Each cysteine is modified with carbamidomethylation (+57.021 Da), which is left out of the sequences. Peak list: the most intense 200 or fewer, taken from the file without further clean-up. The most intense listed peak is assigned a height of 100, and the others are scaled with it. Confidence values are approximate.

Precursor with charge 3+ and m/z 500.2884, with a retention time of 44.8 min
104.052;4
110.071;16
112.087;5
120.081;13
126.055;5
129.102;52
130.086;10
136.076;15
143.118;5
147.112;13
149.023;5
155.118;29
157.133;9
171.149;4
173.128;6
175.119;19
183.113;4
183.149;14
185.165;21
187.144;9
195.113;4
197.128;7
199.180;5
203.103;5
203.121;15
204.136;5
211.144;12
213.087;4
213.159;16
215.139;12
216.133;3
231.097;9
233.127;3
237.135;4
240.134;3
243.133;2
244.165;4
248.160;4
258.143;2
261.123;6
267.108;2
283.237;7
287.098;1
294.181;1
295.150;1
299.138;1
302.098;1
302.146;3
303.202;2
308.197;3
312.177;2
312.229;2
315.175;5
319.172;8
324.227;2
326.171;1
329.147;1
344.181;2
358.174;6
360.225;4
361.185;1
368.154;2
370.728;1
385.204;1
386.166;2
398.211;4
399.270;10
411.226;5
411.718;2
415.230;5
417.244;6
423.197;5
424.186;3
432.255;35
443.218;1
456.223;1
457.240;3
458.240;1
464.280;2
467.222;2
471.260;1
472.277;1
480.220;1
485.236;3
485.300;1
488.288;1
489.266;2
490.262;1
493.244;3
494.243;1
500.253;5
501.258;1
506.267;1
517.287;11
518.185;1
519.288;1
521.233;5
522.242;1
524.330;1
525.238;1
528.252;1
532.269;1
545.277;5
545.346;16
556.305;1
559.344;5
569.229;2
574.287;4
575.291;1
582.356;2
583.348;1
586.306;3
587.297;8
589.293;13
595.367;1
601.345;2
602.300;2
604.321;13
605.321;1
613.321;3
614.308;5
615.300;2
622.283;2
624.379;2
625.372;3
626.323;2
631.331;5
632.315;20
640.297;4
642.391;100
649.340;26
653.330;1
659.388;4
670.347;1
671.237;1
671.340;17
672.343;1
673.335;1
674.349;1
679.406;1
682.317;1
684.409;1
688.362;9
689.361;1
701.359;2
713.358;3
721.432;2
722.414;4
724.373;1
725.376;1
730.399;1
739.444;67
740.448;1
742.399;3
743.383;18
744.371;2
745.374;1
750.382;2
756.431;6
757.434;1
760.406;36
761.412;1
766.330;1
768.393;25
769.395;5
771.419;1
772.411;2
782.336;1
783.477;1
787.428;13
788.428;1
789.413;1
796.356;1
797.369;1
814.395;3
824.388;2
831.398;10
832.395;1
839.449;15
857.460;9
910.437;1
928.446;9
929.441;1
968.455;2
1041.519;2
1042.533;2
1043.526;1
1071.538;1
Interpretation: RPSGFSKPPIIGSR
Est. probability: 0.99
Competing matches: none close
Theoretical neutral mass: 1497.8416 Da
Intensity explained: 38%
Cleavages seen: 8 of 13
Stretches of unproven order: R1-G4, P9-I10, G12-S13
Marked peaks:
112.087 immonium R-NH3
120.081 immonium F
175.119 y1
237.135 b2-NH3
240.134 internal-IGS-H2O
258.143 internal-IGS
302.146 y3-NH3
308.197 internal-PPI
319.172 y3
324.227 internal-PII
398.211 b4
415.230 y4-NH3
432.255 y4
517.287 a5
528.252 b5-NH3
545.277 b5
604.321 a6
605.321 a6 isotope
614.308 b6-H2O
624.379 y6-H2O
625.372 y6-NH3
632.315 b6
642.391 y6
721.432 y7-H2O
722.414 y7-NH3
739.444 y7
740.448 y7 isotope
742.399 b7-H2O
743.383 b7-NH3
760.406 b7
761.412 b7 isotope
839.449 b8-H2O
857.460 b8

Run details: Taxonomy: Schistosoma mansoni. Conditions of this sample: material: male head; time: adult, 45 days after mouse infection; sex: male. The digestion used trypsin.